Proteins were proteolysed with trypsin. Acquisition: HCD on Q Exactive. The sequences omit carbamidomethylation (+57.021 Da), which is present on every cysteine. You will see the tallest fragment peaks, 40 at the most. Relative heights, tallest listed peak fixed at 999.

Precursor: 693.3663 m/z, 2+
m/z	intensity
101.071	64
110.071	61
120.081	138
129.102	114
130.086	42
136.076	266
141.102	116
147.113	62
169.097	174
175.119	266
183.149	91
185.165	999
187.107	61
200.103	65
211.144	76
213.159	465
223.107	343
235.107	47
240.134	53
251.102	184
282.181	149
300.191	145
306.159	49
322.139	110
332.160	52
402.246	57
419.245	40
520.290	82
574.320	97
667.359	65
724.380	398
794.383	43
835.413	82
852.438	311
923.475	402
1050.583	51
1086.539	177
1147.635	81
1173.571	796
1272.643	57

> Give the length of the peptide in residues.
It has 12 residues.

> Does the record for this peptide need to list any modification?
No modifications to list.

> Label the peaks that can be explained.
m/z 175.119: y1
m/z 306.159: y2
m/z 419.245: y3
m/z 520.290: y4
m/z 667.359: y5
m/z 724.380: y6
m/z 852.438: y7
m/z 923.475: y8
m/z 1086.539: y9
m/z 1173.571: y10
m/z 1272.643: y11
m/z 213.159: b2
m/z 300.191: b3
m/z 835.413: y7-NH3
m/z 282.181: b3-H2O
m/z 185.165: a2
m/z 169.097: internal VS-H2O
m/z 187.107: internal VS
m/z 200.103: internal AQ
m/z 223.107: internal SY-CO
m/z 235.107: internal YA
m/z 251.102: internal SY
m/z 322.139: internal SYA
m/z 101.071: immonium Q
m/z 120.081: immonium F
m/z 136.076: immonium Y

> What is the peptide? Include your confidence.
IVSYAQGFTLMR
Probability: 99%

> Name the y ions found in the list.
y1, y2, y3, y4, y5, y6, y7, y8, y9, y10 and y11.

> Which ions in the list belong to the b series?
b2 and b3.

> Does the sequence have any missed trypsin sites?
Zero missed sites.